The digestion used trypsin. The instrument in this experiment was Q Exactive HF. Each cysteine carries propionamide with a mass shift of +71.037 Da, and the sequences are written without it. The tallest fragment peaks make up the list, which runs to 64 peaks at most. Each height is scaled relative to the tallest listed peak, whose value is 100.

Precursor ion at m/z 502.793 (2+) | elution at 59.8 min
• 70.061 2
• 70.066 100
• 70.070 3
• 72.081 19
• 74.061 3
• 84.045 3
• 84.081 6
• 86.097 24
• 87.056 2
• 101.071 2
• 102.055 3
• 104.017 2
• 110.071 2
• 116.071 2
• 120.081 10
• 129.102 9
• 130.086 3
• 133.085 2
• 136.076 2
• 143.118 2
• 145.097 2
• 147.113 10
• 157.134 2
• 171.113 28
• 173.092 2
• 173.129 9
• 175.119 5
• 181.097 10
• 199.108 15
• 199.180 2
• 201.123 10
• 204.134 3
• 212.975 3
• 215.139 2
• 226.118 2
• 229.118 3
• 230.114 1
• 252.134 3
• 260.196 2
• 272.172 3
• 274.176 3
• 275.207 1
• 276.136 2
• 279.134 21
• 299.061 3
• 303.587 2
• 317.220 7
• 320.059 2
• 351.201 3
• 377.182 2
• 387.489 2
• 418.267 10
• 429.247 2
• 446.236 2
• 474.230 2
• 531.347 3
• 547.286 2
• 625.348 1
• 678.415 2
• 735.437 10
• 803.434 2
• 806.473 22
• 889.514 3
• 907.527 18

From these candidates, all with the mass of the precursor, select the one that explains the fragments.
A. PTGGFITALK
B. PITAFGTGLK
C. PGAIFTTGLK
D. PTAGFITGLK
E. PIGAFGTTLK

Selected: D, PTAGFITGLK. The counts of b and y ions that match are 5 for A, 5 for B, 6 for C, 11 for D and 3 for E.

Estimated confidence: secure, 99%
Peak annotations:
70.066 P immonium
74.061 T immonium
84.081 K-NH3 immonium
86.097 L/I immonium
120.081 F immonium
129.102 y1-H2O+
130.086 y1-NH3+
145.097 int(TA-CO)
147.113 y1+
171.113 a2+
173.092 int(TA)
181.097 b2-H2O+
199.108 b2+
215.139 int(IT)
230.114 int(TAG)
252.134 b3-H2O+
260.196 y2+
276.136 int(AGF)
317.220 y3+
377.182 int(TAGF)
418.267 y4+
446.236 a5+
474.230 b5+
531.347 y5+
678.415 y6+
735.437 y7+
806.473 y8+
889.514 y9-H2O+
907.527 y9+